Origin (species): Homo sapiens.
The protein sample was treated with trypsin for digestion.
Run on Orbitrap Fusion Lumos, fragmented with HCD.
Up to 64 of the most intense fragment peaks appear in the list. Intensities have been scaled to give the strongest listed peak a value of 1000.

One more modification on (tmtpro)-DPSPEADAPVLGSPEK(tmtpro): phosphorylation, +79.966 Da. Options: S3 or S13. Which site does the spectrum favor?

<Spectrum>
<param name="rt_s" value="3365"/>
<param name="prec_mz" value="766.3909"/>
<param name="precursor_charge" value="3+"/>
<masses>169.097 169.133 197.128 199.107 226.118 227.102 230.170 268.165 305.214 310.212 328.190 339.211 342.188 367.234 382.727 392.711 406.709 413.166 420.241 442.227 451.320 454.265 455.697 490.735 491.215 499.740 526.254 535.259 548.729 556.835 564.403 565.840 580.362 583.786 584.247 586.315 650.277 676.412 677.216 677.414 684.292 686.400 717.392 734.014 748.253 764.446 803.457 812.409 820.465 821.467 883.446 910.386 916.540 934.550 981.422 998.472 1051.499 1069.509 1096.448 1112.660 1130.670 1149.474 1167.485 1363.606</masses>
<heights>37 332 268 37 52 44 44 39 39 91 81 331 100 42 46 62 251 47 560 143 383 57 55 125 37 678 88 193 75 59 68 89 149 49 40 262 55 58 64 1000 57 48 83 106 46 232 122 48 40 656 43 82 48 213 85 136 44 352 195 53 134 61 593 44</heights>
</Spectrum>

Supporting ion data: y4 at 764.446, y5 at 821.467 and b8 at 1167.485. Fit: S3, not S13. The site is S3: (tmtpro)-DPS(ph)PEADAPVLGSPEK(tmtpro).

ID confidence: firm, 99%
Annotation:
  169.097 int AP
  169.133 int PV-CO
  197.128 int PV
  199.107 int PE-CO
  227.102 int PE
  268.165 int APV
  305.214 tag ion
  310.212 int PVL
  339.211 y3²⁺
  367.234 int PVLG
  382.727 y4²⁺
  413.166 int PEAD
  420.241 b1
  451.320 y1
  454.265 int PVLGS
  556.835 y8-H2O²⁺
  565.840 y8²⁺
  580.362 y2
  586.315 b3-H3PO4
  677.216 int PS(ph)PEAD
  677.414 y3
  684.292 b3
  764.446 y4
  803.457 y5-H2O
  812.409 b5-H3PO4
  821.467 y5
  883.446 b6-H3PO4
  910.386 b5
  916.540 y6-H2O
  934.550 y6
  981.422 b6
  998.472 b7-H3PO4
  1069.509 b8-H3PO4
  1096.448 b7
  1112.660 y8-H2O
  1130.670 y8
  1149.474 b8-H2O
  1167.485 b8
  1363.606 b10